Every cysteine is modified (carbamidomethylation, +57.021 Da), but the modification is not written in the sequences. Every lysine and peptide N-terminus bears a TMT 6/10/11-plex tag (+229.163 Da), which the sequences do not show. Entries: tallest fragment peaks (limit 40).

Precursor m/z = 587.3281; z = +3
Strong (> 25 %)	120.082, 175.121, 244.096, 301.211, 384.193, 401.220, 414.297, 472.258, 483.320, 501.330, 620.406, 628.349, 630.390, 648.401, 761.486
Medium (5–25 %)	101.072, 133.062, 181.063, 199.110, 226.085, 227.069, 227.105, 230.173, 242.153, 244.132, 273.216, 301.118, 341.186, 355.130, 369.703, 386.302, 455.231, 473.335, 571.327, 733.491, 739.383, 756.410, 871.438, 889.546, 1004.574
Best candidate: AISFLQDQGVAPER
Match confidence: near certain
Competing matches: -
Modified residues: only the fixed ones
Formula: C75[13C]4H127N20[15N]O24
Monoisotopic mass: 1758.9467 Da
Error: +8.9 ppm
Protein: Rhodanese domain protein (Dhaf_3866, B8FS94)
Species: Desulfitobacterium hafniense
Measured neutral mass: 1758.962 Da
Interpreted peaks:
- y1, 175.12
- y3, 401.22
- y4, 472.26
- y5, 571.33
- y6, 628.35
- y7, 756.41
- y8, 871.44
- b1, 301.21
- b2, 414.30
- b3, 501.33
- b4, 648.40
- b5, 761.49
- b6, 889.55
- b7, 1004.57
- y3-NH3, 384.19
- y4-NH3, 455.23
- y7-NH3, 739.38
- y7-H2O++, 369.70
- b3-H2O, 483.32
- b4-H2O, 630.39
- a1, 273.22
- a2, 386.30
- a3, 473.34
- a4, 620.41
- a5, 733.49
- int PE-CO, 199.11
- int PE, 227.11
- int LQ, 242.15
- int QD, 244.10
- int DQG, 301.12
- imm(Q), 101.07
- imm(F), 120.08
- whole tag, 230.17

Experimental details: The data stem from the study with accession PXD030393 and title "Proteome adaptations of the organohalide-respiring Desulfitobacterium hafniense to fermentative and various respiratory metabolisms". The sample originates from Desulfitobacterium hafniense DCB-2. Sample details: strain: DCB-2; material: cells; extract: OFF-Gel peptide fraction; fraction: 01. The proteins had been digested by trypsin. Which instrument and fragmentation? Orbitrap Fusion Lumos and HCD.